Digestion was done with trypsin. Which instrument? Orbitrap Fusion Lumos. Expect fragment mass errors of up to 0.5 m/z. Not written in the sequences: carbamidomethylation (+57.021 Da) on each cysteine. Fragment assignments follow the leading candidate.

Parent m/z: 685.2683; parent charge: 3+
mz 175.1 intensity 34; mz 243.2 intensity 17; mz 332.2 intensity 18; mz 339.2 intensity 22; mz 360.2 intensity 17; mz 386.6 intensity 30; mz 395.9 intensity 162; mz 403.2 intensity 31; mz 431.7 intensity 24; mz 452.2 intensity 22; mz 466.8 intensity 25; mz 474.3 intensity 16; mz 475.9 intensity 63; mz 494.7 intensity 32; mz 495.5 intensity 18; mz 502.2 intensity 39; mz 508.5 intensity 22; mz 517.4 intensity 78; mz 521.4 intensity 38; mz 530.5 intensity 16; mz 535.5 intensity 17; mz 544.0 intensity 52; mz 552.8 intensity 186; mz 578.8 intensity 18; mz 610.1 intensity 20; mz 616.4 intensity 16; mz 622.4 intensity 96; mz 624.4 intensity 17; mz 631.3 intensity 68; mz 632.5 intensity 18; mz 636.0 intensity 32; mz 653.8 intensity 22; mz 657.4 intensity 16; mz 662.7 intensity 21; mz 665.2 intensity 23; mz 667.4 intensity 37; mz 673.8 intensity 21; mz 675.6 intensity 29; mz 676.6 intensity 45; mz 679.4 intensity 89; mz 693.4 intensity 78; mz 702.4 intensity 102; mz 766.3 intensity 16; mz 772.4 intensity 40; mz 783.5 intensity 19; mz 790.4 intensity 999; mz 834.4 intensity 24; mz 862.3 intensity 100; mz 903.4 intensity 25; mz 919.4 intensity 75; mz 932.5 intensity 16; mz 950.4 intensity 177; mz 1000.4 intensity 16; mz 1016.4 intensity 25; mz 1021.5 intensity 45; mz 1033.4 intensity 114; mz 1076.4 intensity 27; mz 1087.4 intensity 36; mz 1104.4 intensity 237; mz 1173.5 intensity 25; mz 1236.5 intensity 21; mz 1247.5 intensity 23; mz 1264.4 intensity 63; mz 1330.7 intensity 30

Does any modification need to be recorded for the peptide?
No modifications to list.

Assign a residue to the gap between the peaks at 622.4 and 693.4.
Spacing 71.0 -> alanine (A), residue mass 71.0.

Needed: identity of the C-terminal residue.
Arginine (R).

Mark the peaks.
175.1 [y1] | 339.2 [b3] | 395.9 [y7²⁺] | 431.7 [b7²⁺] | 475.9 [y8²⁺] | 502.2 [b4] | 517.4 [b9²⁺] | 521.4 [y4] | 552.8 [b10²⁺] | 622.4 [y5] | 631.3 [b5] | 632.5 [b5 isotope] | 679.4 [precursor-H2O³⁺] | 693.4 [y6] | 702.4 [b6] | 772.4 [y7-H2O] | 790.4 [y7] | 834.4 [a7] | 862.3 [b7] | 919.4 [b8] | 950.4 [y8] | 1016.4 [b9-NH3] | 1021.5 [y9] | 1033.4 [b9] | 1087.4 [b10-NH3] | 1104.4 [b10] | 1247.5 [b11-NH3] | 1264.4 [b11]

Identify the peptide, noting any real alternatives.
NSHYEACGNACPATCADR (confidence 99%)

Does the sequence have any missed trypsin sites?
None.

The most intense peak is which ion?
The identity of the m/z 790.4 peak is y7: the last 7 residues (PATCADR), charge 1+.

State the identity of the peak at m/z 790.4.
m/z 790.4 is assigned as y7, that is, the last 7 residues (PATCADR), charge 1+.

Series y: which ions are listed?
y1, y4, y5, y6, y7, y8 and y9.